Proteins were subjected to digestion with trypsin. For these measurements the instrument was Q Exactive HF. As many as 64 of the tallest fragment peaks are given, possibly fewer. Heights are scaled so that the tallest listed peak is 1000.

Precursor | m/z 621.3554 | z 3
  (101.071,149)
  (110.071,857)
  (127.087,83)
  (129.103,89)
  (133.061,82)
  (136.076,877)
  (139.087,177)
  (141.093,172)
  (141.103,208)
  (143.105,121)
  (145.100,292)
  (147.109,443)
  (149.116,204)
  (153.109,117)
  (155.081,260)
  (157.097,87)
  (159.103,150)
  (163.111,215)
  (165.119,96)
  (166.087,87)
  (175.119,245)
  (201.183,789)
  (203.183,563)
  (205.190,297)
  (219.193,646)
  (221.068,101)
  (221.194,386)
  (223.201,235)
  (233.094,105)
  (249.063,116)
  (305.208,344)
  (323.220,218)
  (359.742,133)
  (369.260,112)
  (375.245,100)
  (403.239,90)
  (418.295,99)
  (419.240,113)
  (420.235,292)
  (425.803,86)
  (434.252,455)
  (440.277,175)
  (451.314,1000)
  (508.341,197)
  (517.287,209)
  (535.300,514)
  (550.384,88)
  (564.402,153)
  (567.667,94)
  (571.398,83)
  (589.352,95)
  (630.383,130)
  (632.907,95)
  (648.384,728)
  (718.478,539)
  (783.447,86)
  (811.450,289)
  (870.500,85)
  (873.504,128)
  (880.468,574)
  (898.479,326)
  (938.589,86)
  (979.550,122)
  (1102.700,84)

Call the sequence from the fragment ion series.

The neutral mass is 1861.044 Da for the 3+ precursor at m/z 621.3554.

Here is the y series, read from the C-terminus and starting from water plus a proton (19.018):
y1 451.314: +432.296 = K(+304.21)
y2 564.402: +113.088 = L/I
y4 718.478: +154.076 = a gap that may be G + P (this step gives no order)
From the end of the y ladder to the whole peptide (MH+): 1143.57 = an unassigned stretch

From the N-terminus, the b series, with one proton (1.007) as its origin:
b1 434.252: +433.245 = E with the terminal +304.21
b2 535.300: +101.048 = T
b3 648.384: +113.084 = L/I
b4 811.450: +163.066 = Y
b5 898.479: +87.029 = S

Between the cleavages of b 898.479 and y 718.478, by the precursor mass: 246.10 = a gap that may be M(+15.99) + V (this step gives no order)

These singly charged ions give only part of the sequence: [iTRAQ8plex]-ETLYS[246.10 Da][154.076 Da]LK[iTRAQ8plex]. Leu and Ile weigh the same, so both are written L.

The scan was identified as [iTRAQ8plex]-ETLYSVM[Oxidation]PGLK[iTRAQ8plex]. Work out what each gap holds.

Gap 246.10 -> VM[Oxidation] (246.104)
Gap 154.076 -> PG (154.074)
Total: 1861.048 Da calculated, 1861.044 Da from the precursor.

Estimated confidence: 99%
Ion assignments:
- Y immonium, 136.076
- y4^2+, 359.742
- b1, 434.252
- y1, 451.314
- b2-H2O, 517.287
- b2, 535.300
- y2, 564.402
- b3-H2O, 630.383
- b3, 648.384
- y4, 718.478
- a4, 783.447
- b4, 811.450
- b5-H2O, 880.468
- b5, 898.479
- b6-H2O, 979.550